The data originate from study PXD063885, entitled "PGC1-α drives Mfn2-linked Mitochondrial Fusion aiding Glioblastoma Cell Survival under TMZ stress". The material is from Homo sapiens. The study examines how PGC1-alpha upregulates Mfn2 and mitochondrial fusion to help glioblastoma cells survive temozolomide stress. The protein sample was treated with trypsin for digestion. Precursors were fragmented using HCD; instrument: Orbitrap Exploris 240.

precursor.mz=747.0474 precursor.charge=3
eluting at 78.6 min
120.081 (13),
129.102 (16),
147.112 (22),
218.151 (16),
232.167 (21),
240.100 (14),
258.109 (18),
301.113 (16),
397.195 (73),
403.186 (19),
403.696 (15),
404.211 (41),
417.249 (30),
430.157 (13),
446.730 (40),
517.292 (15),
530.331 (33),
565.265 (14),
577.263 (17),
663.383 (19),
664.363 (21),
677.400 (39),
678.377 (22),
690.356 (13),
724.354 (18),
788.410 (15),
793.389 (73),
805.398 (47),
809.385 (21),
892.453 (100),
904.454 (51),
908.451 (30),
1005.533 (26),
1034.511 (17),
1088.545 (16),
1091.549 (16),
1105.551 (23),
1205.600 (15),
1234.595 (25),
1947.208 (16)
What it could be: unassigned
Precursor neutral mass: 2238.120 Da